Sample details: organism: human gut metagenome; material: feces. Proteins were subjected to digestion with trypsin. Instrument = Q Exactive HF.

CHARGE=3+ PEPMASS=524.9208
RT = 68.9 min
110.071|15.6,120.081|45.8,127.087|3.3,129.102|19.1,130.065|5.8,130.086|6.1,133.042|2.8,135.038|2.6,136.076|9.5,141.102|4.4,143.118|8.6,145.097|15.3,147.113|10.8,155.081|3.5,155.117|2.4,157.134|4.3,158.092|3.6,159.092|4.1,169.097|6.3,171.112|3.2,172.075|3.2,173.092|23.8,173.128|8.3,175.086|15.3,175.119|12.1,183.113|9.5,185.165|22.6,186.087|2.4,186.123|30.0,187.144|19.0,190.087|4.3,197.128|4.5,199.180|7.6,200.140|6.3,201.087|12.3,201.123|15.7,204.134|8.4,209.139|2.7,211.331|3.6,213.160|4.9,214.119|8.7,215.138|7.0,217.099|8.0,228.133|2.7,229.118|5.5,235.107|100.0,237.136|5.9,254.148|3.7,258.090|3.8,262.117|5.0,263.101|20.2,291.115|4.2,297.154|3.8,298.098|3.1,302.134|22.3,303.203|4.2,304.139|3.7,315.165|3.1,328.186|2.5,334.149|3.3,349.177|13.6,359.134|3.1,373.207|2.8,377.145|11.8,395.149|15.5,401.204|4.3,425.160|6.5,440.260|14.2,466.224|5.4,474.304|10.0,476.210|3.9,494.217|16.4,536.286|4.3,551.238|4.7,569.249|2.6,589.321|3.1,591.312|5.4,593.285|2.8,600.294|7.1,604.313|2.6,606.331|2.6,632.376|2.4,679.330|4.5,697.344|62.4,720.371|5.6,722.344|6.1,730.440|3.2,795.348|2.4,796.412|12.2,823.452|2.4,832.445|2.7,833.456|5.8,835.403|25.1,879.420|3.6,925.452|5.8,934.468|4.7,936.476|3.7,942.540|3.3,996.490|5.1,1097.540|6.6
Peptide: DFNVTAEVPC(cam)HVGK
Chance of being right: 0.99
Modified residues: carbamidomethylation on C10
Theoretical neutral mass: 1571.7402 Da
Mass error: +0.2 ppm
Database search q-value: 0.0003
Neutral mass: 1571.741 Da
Explained peaks:
- immonium H, 110.07
- immonium F, 120.08
- y_1-H2O, 129.10
- y_1-NH3, 130.09
- immonium C(cam), 133.04
- y_1, 147.11
- y_2-H2O, 186.12
- y_2, 204.13
- a_2, 235.11
- b_2, 263.10
- NVT-H2O internal, 297.15
- TAE internal, 302.13
- y_3, 303.20
- NVT internal, 315.17
- y_6 2+, 349.18
- b_3-H2O, 359.13
- b_3, 377.15
- PC(cam)H internal, 395.15
- VTAE internal, 401.20
- y_4, 440.26
- b_4, 476.21
- VPC(cam)H internal, 494.22
- PC(cam)HVG internal, 551.24
- y_5, 600.29
- y_6, 697.34
- y_7, 796.41
- y_8, 925.45
- y_9, 996.49
- y_10, 1097.54
Likely also present: LVDMDLSVR, charge 2, m/z 524.28; its peaks: y_1 175.12, b_2 213.16, b_3 328.19, y_4 474.30, y_6 720.37, y_8 934.47